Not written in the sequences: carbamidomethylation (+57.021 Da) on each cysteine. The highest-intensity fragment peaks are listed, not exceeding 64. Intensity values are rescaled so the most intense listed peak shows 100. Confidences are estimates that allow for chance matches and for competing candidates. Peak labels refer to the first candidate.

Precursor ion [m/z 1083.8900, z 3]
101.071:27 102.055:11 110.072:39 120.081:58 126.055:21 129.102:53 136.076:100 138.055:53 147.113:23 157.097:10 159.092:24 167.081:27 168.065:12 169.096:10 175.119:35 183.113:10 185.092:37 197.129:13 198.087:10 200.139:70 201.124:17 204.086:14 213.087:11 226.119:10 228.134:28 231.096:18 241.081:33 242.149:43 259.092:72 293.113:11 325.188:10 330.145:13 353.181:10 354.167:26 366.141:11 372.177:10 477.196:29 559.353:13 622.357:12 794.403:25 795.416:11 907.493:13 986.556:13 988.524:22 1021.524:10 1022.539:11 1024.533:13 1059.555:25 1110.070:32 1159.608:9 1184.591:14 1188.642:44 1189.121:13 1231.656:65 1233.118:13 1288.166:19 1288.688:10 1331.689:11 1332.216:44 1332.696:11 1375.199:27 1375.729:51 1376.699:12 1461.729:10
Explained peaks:
- y1, 175.12
- y5, 559.35
- y9, 986.56
- y16^2, 988.52
- y18^2, 1059.56
- y19^2, 1110.07
- y20^2, 1159.61
- y22^2, 1231.66
- y23^2, 1288.17
- y24^2, 1331.69
- y25^2, 1375.20
- b2, 259.09
- b3, 372.18
- b2-18, 241.08
- b3-18, 354.17
- b12-18, 1184.59
- a1, 102.06
- a2, 231.10
- immonium Q, 101.07
- immonium Y, 136.08
- immonium W, 159.09
Call: EEIQSSISGVTAAYNREQLWLANEGLITR isolated at M+1
Confidence: 90%
Close rivals: -
Modifications: none
Monoisotopic mass: 3247.6473 Da
Explained intensity: 39%
Protein match: Ras GTPase-activating-like protein IQGAP1 (IQGAP1, P46940)
Species: Homo sapiens
Residues whose order the peaks leave open: S8-G9, Y14-W20, L21-E24, G25-T28

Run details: Biological source: Homo sapiens. The digestion used trypsin. The method of fragmentation was HCD.